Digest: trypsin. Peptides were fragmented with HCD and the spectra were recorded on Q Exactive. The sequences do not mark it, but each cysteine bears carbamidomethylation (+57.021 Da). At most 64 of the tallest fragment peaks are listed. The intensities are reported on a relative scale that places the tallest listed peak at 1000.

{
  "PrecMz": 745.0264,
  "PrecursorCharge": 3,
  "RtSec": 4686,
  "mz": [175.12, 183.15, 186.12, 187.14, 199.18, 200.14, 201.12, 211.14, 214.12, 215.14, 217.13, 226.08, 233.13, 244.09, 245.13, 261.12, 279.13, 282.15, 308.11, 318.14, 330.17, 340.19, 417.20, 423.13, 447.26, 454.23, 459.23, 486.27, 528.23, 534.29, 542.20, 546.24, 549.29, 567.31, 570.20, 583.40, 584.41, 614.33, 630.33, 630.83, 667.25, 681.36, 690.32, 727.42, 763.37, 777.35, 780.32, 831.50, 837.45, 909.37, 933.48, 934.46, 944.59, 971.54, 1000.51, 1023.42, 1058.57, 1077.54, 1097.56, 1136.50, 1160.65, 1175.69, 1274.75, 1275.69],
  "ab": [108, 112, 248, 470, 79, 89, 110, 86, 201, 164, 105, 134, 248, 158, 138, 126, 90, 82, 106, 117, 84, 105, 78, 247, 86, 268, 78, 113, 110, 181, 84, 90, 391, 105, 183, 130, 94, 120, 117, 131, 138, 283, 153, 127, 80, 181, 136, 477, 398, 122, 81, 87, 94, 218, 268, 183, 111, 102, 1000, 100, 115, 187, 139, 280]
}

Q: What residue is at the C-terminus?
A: Lysine, symbol K.

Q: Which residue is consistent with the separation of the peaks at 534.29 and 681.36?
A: The observed gap, 147.07, agrees with the residue mass of phenylalanine (F), 147.07.

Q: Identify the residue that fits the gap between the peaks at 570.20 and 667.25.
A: Peak-to-peak difference 97.05; matches proline (P), residue mass 97.05.

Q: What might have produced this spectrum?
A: FCDFPIENLPYGVFSTAQK
Confidence: 0.98

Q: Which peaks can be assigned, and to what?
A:
308.11 → b2
318.14 → internal PYG
340.19 → internal PIE
423.13 → b3
447.26 → y4
454.23 → internal PIEN
534.29 → y5
549.29 → y10++
567.31 → internal PIENL
570.20 → b4
667.25 → b5
681.36 → y6
837.45 → y8
909.37 → b7
1000.51 → y9
1023.42 → b8
1097.56 → y10
1136.50 → b9